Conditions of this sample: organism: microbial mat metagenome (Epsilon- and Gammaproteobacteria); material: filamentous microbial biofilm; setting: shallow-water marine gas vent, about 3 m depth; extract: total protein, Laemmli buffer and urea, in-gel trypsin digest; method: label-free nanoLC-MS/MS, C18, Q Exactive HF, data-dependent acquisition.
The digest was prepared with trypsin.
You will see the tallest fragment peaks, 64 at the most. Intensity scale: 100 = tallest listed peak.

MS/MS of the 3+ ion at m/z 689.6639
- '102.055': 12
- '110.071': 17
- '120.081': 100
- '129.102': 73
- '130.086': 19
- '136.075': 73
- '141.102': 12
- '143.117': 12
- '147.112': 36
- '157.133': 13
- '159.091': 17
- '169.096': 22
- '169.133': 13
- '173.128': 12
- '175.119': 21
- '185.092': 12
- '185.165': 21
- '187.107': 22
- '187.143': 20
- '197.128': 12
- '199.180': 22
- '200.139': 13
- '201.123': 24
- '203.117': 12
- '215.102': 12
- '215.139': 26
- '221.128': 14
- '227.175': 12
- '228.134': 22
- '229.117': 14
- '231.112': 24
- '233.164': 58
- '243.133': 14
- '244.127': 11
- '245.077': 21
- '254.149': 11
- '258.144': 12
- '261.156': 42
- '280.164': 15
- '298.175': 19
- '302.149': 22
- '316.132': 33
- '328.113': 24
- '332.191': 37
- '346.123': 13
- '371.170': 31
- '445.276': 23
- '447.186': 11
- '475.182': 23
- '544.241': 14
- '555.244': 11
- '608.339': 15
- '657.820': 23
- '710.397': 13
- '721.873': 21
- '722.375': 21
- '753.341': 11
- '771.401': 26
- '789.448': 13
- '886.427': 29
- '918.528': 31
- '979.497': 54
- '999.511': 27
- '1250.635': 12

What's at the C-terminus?
It is lysine (K).

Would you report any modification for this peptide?
Yes, the peptide has oxidation on M9.

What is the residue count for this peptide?
Length: 17 residues.

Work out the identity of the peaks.
y1 at 147.112 | y3 at 332.191 | y4 at 445.276 | y5 at 608.339 | y6 at 771.401 | y7 at 886.427 | y8 at 999.511 | y11++ at 657.820 | b2 at 261.156 | b6 at 753.341 | y1-H2O at 129.102 | y1-NH3 at 130.086 | y2-NH3 at 244.127 | y11-CH4SO at 1250.635 | a2 at 233.164 | int. PAM(ox) at 316.132 | int. DET-H2O at 328.113 | int. DET at 346.123 | int. AM(ox)ID at 447.186 | int. PAM(ox)ID at 544.241 | int. IDYY at 555.244 | immonium E at 102.055 | immonium F at 120.081 | immonium Y at 136.075

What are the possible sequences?
IFDETFPAM(ox)IDYYIANK, high

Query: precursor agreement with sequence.
Since the calculated m/z is 689.6642, the error works out to -0.4 ppm.

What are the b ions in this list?
b2 and b6.